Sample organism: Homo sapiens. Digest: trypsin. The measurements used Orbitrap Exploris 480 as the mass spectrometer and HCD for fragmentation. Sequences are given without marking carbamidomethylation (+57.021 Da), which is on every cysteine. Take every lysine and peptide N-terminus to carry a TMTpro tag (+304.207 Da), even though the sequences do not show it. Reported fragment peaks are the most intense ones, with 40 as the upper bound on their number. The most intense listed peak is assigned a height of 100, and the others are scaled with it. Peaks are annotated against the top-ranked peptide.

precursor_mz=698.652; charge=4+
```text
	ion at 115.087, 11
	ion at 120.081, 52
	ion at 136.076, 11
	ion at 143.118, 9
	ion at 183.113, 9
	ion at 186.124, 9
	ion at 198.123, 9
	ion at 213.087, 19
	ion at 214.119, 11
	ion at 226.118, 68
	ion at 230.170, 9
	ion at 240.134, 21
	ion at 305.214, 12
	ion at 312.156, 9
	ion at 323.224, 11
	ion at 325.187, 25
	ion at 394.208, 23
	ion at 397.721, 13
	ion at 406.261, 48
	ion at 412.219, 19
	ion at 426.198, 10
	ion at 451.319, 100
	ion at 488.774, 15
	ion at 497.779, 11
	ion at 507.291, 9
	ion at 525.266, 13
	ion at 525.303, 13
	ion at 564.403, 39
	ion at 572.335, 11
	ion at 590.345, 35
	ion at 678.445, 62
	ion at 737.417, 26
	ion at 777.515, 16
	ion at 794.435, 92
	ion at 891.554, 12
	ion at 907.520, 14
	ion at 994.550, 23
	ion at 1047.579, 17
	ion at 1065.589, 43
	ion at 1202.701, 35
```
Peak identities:
ion	m/z
y1 +K	451.319
y2 +L	564.403
y3 +N	678.445
y4 +V	777.515
y5 +N	891.554
y8 +PDV	1202.701
b1 +T	406.261
b3 +PS	590.345
b4 +F	737.417
b5 +G	794.435
b6 +I	907.520
b7 +S	994.550
b8 +A	1065.589
b3-H2O	572.335
b8-H2O	1047.579
internal VN-CO	186.124
internal PQ-CO	198.123
internal PD	213.087
internal VN	214.119
internal PQ	226.118
internal PDV	312.156
internal PQV	325.187
internal PQVS	412.219
internal PDVN	426.198
internal PDVNV	525.266
internal PQVSI	525.303
immonium F	120.081
whole tag	305.214
Proposed sequence: TPSFGISAPQVSIPDVNVNLK (near certain)
Modified residues: only the fixed ones; Molecular formula: C114[13C]14H209N27[15N]4O37; Theoretical neutral mass: 2790.5777 Da; Intensity explained: 85%; Bonds covered: 13 of 20; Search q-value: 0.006; Measured neutral mass: 2790.579 Da